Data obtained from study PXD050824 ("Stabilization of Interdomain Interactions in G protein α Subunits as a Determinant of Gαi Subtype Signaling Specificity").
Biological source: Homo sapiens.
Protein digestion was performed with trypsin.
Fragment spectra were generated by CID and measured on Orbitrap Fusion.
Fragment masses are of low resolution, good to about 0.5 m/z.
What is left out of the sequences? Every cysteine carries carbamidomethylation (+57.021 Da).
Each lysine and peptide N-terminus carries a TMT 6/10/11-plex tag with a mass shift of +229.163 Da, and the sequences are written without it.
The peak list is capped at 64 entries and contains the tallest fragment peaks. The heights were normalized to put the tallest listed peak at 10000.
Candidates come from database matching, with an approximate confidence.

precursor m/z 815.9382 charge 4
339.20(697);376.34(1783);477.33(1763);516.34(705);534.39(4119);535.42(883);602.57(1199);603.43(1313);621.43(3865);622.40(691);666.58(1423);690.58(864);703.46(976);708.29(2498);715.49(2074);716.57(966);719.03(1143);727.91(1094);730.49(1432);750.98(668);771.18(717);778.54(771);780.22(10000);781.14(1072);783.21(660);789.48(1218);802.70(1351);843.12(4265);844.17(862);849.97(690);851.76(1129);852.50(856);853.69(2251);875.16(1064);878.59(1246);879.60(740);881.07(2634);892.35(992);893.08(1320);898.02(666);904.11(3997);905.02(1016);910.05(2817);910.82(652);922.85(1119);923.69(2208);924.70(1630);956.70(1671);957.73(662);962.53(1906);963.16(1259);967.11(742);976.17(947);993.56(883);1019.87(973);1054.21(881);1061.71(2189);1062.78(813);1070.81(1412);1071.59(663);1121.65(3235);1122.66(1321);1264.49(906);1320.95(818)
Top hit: SATLLYDQPLQVFTGSSSSSDLISGTK
Estimated confidence: almost certain
Also possible: nothing close
Modified residues: only the fixed ones
Elemental formula: C138[13C]8H236N32[15N]2O49
Intensity explained: 63%
Protein match: Erbin (ERBIN, Q96RT1)
Position in protein: 915-941
Organism: Homo sapiens
Fragment matches: 376.34 (y(1)), 477.33 (y(2)), 516.34 (y(3)-H2O), 534.39 (y(3)), 535.42 (y(3) M+1), 603.43 (y(4)-H2O), 621.43 (y(4)), 622.40 (y(4) M+1), 715.49 (b(5)), 716.57 (b(5) M+1), 719.03 (y(13)-H2O^2+), 727.91 (y(13)^2+), 778.54 (y(14)^2+), 780.22 (b(12)^2+), 843.12 (y(15)-H2O^2+), 853.69 (b(13)^2+), 878.59 (b(6)), 879.60 (b(6) M+1), 904.11 (b(14)^2+), 923.69 (b(15)-H2O^2+), 956.70 (y(17)-H2O^2+), 962.53 (y(7)), 967.11 (b(16)-H2O^2+), 976.17 (b(16)^2+), 993.56 (b(7)), 1019.87 (b(17)^2+), 1054.21 (b(18)-H2O^2+), 1061.71 (y(19)-H2O^2+), 1070.81 (y(19)^2+), 1121.65 (b(8)), 1122.66 (b(8) M+1), 1320.95 (b(23)^2+)